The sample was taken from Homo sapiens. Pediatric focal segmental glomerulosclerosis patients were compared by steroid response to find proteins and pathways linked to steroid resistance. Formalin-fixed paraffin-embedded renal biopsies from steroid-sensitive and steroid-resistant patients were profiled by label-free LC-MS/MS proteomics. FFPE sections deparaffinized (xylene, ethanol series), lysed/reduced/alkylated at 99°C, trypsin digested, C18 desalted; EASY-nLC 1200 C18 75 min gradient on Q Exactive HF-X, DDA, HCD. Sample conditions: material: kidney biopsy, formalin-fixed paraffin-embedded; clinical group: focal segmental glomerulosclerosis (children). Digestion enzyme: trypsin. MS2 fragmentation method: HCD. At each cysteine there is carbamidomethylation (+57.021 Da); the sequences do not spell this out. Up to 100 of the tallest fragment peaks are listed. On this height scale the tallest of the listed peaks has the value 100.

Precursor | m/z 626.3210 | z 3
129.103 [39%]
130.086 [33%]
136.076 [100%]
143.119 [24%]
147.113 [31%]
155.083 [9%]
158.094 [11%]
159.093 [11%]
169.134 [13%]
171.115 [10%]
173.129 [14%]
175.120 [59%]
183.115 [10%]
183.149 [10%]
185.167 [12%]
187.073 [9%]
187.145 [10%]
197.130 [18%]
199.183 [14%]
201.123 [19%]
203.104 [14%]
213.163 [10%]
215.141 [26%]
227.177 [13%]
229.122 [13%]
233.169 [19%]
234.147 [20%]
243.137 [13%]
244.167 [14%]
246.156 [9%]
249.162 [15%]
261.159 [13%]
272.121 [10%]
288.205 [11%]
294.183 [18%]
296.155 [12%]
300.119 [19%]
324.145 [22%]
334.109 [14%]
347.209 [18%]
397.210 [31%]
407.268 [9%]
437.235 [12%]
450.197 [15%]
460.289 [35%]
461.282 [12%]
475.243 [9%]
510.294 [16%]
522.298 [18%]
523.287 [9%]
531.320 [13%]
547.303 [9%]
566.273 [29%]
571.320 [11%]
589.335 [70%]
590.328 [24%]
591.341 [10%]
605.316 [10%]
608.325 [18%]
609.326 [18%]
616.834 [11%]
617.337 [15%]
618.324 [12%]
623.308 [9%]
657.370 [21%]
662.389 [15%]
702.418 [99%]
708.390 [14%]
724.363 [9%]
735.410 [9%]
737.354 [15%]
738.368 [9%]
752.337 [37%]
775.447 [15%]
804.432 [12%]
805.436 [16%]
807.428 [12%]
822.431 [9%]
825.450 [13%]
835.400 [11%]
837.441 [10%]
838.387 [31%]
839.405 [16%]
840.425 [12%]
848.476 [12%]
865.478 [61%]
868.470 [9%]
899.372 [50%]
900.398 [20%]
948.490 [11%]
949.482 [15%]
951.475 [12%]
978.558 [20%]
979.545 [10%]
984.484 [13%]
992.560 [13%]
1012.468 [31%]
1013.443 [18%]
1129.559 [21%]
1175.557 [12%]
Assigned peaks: y1 +R 175.120, y2 +A 246.156, y3 +T 347.209, y4 +L 460.289, y5 +E 589.335, y6 +L 702.418, y7 +Y 865.478, y8 +L 978.558, b2 +HW 324.145, b3 +L 437.235, b4 +E 566.273, b6 +GE 752.337, b7 +M[+15.9949] 899.372, b7(2+) 450.197, b8 +L 1012.468, y1-17 158.094, y5-18 571.320, a2 296.155, int(GEM[+15.9949]) 334.109, imm(Y) 136.076, imm(W) 159.093
Possible identities:
  HWLEGEM[+15.9949]LYLELTAR, probability 99%
Modifications: oxidation on M7 | Molecular formula: C85H129N21O25S | Cleavages seen: 12 of 14 | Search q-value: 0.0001 | Protein's organism: Homo sapiens | Precursor neutral mass: 1875.941 Da | Order not shown by the fragments: H1-W2, G5-E6